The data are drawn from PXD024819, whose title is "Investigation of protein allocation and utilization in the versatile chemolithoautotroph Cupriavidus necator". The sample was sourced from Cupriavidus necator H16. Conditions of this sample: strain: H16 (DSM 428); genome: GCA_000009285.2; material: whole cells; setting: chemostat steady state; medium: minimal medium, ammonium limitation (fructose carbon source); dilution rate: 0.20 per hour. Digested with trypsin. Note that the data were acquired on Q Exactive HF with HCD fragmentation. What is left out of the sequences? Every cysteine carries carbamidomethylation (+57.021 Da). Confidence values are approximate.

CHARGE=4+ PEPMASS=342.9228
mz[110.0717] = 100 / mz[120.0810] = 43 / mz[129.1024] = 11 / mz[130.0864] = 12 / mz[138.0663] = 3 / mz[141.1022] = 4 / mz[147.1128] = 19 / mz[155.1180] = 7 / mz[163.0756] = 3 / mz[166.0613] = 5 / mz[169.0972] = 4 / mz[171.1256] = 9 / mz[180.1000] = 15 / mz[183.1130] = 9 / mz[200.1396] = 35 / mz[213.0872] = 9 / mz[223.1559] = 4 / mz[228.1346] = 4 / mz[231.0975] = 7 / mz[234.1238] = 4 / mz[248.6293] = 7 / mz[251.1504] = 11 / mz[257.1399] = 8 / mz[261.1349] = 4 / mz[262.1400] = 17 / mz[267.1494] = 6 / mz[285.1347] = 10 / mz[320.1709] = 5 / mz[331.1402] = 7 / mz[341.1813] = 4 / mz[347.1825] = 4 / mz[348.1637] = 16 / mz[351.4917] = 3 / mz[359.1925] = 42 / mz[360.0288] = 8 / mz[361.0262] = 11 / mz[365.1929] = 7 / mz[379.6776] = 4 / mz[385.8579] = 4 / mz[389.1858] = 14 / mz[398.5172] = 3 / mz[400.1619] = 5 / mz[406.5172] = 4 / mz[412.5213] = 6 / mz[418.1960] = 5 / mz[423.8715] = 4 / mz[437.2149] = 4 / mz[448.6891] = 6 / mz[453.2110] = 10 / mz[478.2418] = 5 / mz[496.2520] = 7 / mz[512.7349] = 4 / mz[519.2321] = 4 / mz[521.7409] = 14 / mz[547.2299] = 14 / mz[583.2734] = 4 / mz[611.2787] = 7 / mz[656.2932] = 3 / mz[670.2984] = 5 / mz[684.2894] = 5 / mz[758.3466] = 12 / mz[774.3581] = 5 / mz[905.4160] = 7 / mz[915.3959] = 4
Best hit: VNLHFFDHPDK 99%
Mods: none
Monoisotopic mass: 1367.6622 Da
Error: -0.1 ppm
Cleavages seen: 10 of 10
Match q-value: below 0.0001
Protein's organism: Cupriavidus necator
Neutral mass: 1367.662 Da
Explained peaks:
147.11  y1
262.14  y2
359.19  y3
180.10  y3^2
496.25  y4
248.63  y4^2
611.28  y5
758.35  y6
379.68  y6^2
905.42  y7
453.21  y7^2
521.74  y8^2
348.16  y8^3
385.86  y9^3
423.87  y10^3
437.21  b7^2
129.10  y1-H2O
130.09  y1-NH3
341.18  y3-H2O
478.24  y4-H2O
512.73  y8-H2O^2
200.14  internal-NL-CO
213.09  internal-PD
223.16  internal-LH-CO
228.13  internal-NL
251.15  internal-LH
257.14  internal-HF-CO
285.13  internal-HF
365.19  internal-NLH
400.16  internal-FDH
547.23  internal-HFFD
110.07  immonium H
120.08  immonium F